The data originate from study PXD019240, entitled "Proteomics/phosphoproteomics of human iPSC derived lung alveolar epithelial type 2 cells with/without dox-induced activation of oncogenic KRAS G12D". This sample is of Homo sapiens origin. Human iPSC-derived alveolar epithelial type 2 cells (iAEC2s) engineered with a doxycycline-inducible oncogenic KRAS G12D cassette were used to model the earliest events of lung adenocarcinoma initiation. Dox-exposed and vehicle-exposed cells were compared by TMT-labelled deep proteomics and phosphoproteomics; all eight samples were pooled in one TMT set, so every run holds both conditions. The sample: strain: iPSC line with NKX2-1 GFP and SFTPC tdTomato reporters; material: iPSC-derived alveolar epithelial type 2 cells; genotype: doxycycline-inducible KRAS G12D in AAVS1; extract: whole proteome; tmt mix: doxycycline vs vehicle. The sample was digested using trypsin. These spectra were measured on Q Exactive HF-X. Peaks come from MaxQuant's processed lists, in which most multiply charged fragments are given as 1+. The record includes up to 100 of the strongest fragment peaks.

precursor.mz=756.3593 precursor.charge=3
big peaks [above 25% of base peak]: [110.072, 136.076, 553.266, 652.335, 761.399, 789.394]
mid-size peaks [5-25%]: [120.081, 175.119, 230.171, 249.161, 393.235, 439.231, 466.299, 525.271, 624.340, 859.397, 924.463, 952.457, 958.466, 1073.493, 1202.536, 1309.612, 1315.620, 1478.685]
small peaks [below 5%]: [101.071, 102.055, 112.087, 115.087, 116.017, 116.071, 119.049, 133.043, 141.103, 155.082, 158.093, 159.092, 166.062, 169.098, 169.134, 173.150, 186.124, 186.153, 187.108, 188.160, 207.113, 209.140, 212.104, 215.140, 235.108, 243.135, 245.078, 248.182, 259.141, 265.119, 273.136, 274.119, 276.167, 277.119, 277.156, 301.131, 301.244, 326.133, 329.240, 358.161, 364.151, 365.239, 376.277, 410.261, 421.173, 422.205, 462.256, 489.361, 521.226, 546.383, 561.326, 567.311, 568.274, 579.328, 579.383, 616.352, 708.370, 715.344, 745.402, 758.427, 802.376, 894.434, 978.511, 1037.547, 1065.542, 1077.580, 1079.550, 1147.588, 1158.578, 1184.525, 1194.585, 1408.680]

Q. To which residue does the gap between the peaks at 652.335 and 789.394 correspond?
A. Measured gap 137.059 versus residue mass 137.059: a match to histidine (H).

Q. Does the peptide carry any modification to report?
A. Yes, it has a TMT 6/10/11-plex tag on the N-terminus and carbamidomethylation on C2.

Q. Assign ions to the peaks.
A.
y1 +R: 175.119
y2 +T: 276.167
y3 +Y: 439.231
y4 +E: 568.274
y5 +F: 715.344
y6 +S: 802.376
y7 +G: 859.397
y8 +V: 958.466
y9 +D: 1073.493
y10 +E: 1202.536
y11 +L: 1315.620
y12 +Y: 1478.685
b1 +[+229.1629]-Y: 393.235
b2 +C[+57.0215]: 553.266
b3 +V: 652.335
b4 +H: 789.394
b5 +Y: 952.457
b6 +L: 1065.542
b7 +E: 1194.585
b8 +D: 1309.612
b9 +V: 1408.680
y1-NH3: 158.093
y2-NH3: 259.141
y3-NH3: 422.205
y10-H2O: 1184.525
a1: 365.239
a2: 525.271
a3: 624.340
a4: 761.399
a5: 924.463
a6: 1037.547
internal SF-CO: 207.113
internal LE-CO: 215.140
internal SF: 235.108
internal LE: 243.135
internal ED: 245.078
internal YL-CO: 249.161
internal YT: 265.119
internal HY-CO: 273.136
internal FE: 277.119
internal YL: 277.156
internal HY: 301.131
internal LED: 358.161
internal SFE: 364.151
internal GSFE: 421.173
internal YLED: 521.226
imm(E): 102.055
imm(H): 110.072
imm(R-NH3): 112.087
imm(F): 120.081
imm(C(cam)): 133.043
imm(Y): 136.076
cleaved tag: 230.171

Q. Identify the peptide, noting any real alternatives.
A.
1. [+229.1629]-YC[+57.0215]VHYLEDVGSFEYTR [confident]

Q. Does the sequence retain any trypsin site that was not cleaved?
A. None were missed.

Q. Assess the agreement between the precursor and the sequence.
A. Against the calculated m/z of 756.3595, the error is -0.3 ppm.

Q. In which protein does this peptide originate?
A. Geranylgeranyl pyrophosphate synthase (GGPS1, O95749), residues 246 to 261.

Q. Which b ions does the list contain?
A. b1, b2, b3, b4, b5, b6, b7, b8 and b9.